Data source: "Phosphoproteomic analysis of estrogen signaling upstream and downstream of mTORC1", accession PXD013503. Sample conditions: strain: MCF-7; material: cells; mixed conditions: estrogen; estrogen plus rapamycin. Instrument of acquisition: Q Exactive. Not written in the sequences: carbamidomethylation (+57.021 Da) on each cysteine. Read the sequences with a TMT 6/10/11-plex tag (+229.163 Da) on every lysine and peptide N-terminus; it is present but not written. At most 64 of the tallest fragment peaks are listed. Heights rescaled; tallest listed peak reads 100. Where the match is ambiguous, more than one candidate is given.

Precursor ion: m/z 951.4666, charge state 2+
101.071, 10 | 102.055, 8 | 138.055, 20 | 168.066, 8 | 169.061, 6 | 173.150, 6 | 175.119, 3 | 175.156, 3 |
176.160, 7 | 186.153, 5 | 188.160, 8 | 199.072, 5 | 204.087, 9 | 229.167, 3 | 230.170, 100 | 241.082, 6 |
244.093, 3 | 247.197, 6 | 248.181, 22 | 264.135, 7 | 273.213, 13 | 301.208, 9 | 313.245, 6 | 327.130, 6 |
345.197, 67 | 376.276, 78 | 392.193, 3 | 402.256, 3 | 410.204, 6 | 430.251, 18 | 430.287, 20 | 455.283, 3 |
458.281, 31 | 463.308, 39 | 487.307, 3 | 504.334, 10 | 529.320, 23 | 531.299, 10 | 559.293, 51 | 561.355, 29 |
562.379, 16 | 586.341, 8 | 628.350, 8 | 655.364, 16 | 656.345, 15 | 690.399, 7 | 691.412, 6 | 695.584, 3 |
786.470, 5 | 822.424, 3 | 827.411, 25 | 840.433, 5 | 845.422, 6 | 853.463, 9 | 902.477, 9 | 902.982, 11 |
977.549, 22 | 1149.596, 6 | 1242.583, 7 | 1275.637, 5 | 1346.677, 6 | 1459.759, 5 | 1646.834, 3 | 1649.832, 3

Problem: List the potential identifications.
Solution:
1. DIAGS(+79.97)GDGTQEVSK 0.99

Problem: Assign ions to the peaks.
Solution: 376.276: y1, 463.308: y2, 562.379: y3, 977.549: y7, 1149.596: y9, 345.197: b1, 458.281: b2, 529.320: b3, 586.341: b4, 1275.637: y11-H3PO4, 1346.677: y12-H3PO4, 1459.759: y13-H3PO4, 655.364: b5-H3PO4, 827.411: b7-H3PO4, 1242.583: b11-H3PO4, 430.287: a2, 902.477: p-H3PO4++, 101.071: immonium Q, 102.055: immonium E, 230.170: tag ion, 902.982: p-H3PO4++ isotope

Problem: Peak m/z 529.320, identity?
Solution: m/z 529.320 is assigned as b3, that is, the first 3 residues (DIA), charge 1+.